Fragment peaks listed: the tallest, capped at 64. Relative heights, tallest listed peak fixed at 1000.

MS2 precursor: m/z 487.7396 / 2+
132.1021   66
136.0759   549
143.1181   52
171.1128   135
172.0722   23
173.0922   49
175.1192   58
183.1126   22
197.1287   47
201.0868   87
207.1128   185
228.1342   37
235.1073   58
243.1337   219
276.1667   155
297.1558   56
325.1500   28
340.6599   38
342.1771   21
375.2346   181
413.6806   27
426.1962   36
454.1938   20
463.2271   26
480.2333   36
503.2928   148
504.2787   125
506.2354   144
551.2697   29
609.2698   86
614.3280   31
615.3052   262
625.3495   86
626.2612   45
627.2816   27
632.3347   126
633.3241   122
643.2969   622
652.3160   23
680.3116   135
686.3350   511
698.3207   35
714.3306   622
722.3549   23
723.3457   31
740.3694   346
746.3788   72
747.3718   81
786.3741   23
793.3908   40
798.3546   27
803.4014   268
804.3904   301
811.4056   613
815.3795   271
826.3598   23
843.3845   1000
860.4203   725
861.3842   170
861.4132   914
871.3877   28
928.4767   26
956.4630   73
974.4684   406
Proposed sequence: YADRHAEL
Conf.: 0.99
PTMs: none
Elemental formula: C42H63N13O14
Calculated mass: 973.4617 Da
Interpreted peaks:
y1	132.1021
y5	625.3495
y6	740.3694
y7	811.4056
b2	235.1073
b4	506.2354
b5	643.2969
b6	714.3306
b7	843.3845
y2-H2O	243.1337
y6-H2O	722.3549
y6-NH3	723.3457
y7-H2O	793.3908
b5-NH3	626.2612
b7-NH3	826.3598
b7-NH3++	413.6806
a2	207.1128
a5	615.3052
a6	686.3350
a7	815.3795
parent	974.4684
internal AE-CO	173.0922
internal AE	201.0868
internal ADRH	480.2333
imm(Y)	136.0759

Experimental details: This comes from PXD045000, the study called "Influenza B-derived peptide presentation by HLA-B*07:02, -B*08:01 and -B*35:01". Sample origin: Homo sapiens. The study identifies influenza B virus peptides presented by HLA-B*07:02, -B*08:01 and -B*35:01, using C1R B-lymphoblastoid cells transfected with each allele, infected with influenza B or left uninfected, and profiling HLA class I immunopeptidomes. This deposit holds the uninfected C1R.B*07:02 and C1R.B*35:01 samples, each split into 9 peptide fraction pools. Sample conditions: strain: C1R.B*35:01; material: B-lymphoblastoid cells; genotype: transfected with HLA-B*35:01; treatment: uninfected; extract: HLA class I peptides immunopurified with W6/32 antibody; fraction: pool 9. No protease was used to prepare these peptides. The experiment used Q Exactive as its mass spectrometer.